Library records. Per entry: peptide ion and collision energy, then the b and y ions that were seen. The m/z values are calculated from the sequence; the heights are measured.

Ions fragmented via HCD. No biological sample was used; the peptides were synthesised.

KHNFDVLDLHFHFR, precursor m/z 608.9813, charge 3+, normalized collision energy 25
175.119	131 (y1)
266.161	196 (b2)
303.661	26 (y4²⁺)
322.187	106 (y2)
371.188	17 (b6²⁺)
372.190	393 (y5²⁺)
380.204	51 (b3)
427.730	21 (b7²⁺)
428.732	999 (y6²⁺)
459.246	263 (y3)
485.243	144 (b8²⁺)
486.246	93 (y7²⁺)
527.273	27 (b4)
541.785	41 (b9²⁺)
542.788	62 (y8²⁺)
592.322	293 (y9²⁺)
606.315	734 (y4)
610.315	222 (b10²⁺)
649.836	83 (y10²⁺)
683.849	65 (b11²⁺)
723.370	228 (y11²⁺)
741.368	49 (b6)
743.374	279 (y5)
752.378	40 (b12²⁺)
780.391	809 (y12²⁺)
825.912	37 (b13²⁺)
848.921	639 (y13²⁺)
856.458	84 (y6)
969.479	371 (b8)
971.485	149 (y7)
1082.563	155 (b9)
1084.569	87 (y8)
1183.637	14 (y9)
1298.664	29 (y10)

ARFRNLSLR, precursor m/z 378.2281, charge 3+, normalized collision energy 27
175.119	563 (y1)
188.121	27 (y3²⁺)
228.146	85 (b2)
244.663	26 (y4²⁺)
266.161	252 (b4²⁺)
288.203	290 (y2)
323.183	185 (b5²⁺)
375.235	933 (y3)
379.725	161 (b6²⁺)
379.735	161 (y6²⁺)
423.241	391 (b7²⁺)
453.269	999 (y7²⁺)
479.783	402 (b8²⁺)
488.319	312 (y4)
531.315	46 (b4)
602.362	235 (y5)

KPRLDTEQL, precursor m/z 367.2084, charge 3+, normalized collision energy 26
132.102	366 (y1)
226.155	7 (b2)
305.687	72 (b5²⁺)
356.211	552 (b6²⁺)
382.256	14 (b3)
420.732	999 (b7²⁺)
484.762	442 (b8²⁺)
495.340	17 (b4)
610.367	139 (b5)
711.415	70 (b6)
840.457	375 (b7)

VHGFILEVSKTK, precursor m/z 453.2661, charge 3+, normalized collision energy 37
147.113	135 (y1)
232.147	33 (y4²⁺)
237.135	973 (b2)
248.160	620 (y2)
281.682	36 (y5²⁺)
294.156	751 (b3)
376.255	248 (y3)
441.224	999 (b4)
463.287	864 (y4)
554.309	871 (b5)
562.356	548 (y5)
629.861	6 (y11²⁺)
667.393	190 (b6)
691.398	425 (y6)
796.435	82 (b7)
804.483	134 (y7)
917.567	10 (y8)

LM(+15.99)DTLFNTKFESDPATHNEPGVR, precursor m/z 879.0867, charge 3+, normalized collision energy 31
175.119	120 (y1)
261.127	165 (b2)
376.154	145 (b3)
428.262	363 (y4)
455.230	112 (y8²⁺)
477.201	113 (b4)
539.275	999 (y10²⁺)
640.305	77 (y12²⁺)
671.347	212 (y6)
808.406	242 (y7)
892.932	122 (y16²⁺)
909.454	173 (y8)
949.953	194 (y17²⁺)
1023.487	261 (y18²⁺)
1077.544	359 (y10)
1080.029	179 (y19²⁺)
1130.553	186 (y20²⁺)
1188.067	256 (y21²⁺)
1558.709	109 (b13)

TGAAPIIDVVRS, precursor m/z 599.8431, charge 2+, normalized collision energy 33
106.050	1 (y1)
159.076	291 (b2)
230.114	999 (b3)
262.151	21 (y2)
301.151	173 (b4)
344.703	2 (y6²⁺)
361.219	31 (y3)
398.203	23 (b5)
401.245	4 (y7²⁺)
449.771	386 (y8²⁺)
460.288	119 (y4)
485.290	39 (y9²⁺)
511.287	12 (b6)
575.315	160 (y5)
624.372	4 (b7)
688.399	299 (y6)
801.483	107 (y7)
898.536	941 (y8)
969.573	74 (y9)
1040.610	28 (y10)
1097.631	11 (y11)